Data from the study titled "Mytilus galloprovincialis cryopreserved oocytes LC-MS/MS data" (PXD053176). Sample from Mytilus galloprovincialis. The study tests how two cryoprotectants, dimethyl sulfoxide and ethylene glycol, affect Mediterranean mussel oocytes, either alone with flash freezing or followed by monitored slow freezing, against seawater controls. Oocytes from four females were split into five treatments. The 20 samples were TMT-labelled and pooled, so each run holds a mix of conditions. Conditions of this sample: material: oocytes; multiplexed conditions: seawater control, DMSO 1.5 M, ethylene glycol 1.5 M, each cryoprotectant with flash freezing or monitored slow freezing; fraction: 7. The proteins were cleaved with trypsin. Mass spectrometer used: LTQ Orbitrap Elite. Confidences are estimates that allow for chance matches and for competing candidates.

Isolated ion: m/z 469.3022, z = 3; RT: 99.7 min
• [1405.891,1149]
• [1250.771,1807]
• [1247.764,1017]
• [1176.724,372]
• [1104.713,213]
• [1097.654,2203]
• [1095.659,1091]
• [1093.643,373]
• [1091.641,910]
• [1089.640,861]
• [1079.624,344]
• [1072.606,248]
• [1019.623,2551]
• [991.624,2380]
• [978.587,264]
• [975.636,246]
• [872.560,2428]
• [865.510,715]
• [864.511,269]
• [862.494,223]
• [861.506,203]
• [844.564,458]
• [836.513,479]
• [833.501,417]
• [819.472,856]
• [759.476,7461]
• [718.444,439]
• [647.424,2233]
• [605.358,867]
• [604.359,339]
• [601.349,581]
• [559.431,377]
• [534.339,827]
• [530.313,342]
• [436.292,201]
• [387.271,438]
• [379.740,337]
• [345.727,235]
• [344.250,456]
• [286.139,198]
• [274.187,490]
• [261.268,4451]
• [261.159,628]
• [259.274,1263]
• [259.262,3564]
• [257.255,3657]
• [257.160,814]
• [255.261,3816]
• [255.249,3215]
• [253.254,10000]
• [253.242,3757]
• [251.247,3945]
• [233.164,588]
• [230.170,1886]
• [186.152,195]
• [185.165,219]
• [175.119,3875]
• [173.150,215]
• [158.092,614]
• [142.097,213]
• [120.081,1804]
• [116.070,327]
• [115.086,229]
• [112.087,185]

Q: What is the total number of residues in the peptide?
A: Residue count: 8.

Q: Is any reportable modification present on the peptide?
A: Yes, it bears a TMT 6/10/11-plex tag on the N-terminus and a TMT 6/10/11-plex tag on K1.

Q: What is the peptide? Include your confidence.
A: (tmt)-K(tmt)GDIVFLR
Chance of being right: 0.90
Alternatives: (tmt)-K(tmt)GDIFVLR [0.05]
Two adjacent residues could be the other way round.

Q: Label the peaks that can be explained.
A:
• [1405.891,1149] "prec"
• [1250.771,1807] "none"
• [1247.764,1017] "none"
• [1176.724,372] "none"
• [1104.713,213] "none"
• [1097.654,2203] "none"
• [1095.659,1091] "none"
• [1093.643,373] "none"
• [1091.641,910] "none"
• [1089.640,861] "none"
• [1079.624,344] "none"
• [1072.606,248] "none"
• [1019.623,2551] "none"
• [991.624,2380] "none"
• [978.587,264] "none"
• [975.636,246] "none"
• [872.560,2428] "b(4)"
• [865.510,715] "none"
• [864.511,269] "none"
• [862.494,223] "none"
• [861.506,203] "none"
• [844.564,458] "a(4)"
• [836.513,479] "none"
• [833.501,417] "none"
• [819.472,856] "y(7)"
• [759.476,7461] "b(3)"
• [718.444,439] "none"
• [647.424,2233] "y(5)"
• [605.358,867] "none"
• [604.359,339] "none"
• [601.349,581] "none"
• [559.431,377] "a(1)"
• [534.339,827] "y(4)"
• [530.313,342] "none"
• [436.292,201] "none"
• [387.271,438] "none"
• [379.740,337] "none"
• [345.727,235] "none"
• [344.250,456] "none"
• [286.139,198] "GDI internal"
• [274.187,490] "none"
• [261.268,4451] "none"
• [261.159,628] "none"
• [259.274,1263] "none"
• [259.262,3564] "none"
• [257.255,3657] "none"
• [257.160,814] "none"
• [255.261,3816] "none"
• [255.249,3215] "none"
• [253.254,10000] "none"
• [253.242,3757] "none"
• [251.247,3945] "none"
• [233.164,588] "none"
• [230.170,1886] "tag ion"
• [186.152,195] "none"
• [185.165,219] "none"
• [175.119,3875] "y(1)"
• [173.150,215] "none"
• [158.092,614] "y(1)-NH3"
• [142.097,213] "none"
• [120.081,1804] "F immonium"
• [116.070,327] "none"
• [115.086,229] "none"
• [112.087,185] "R-NH3 immonium"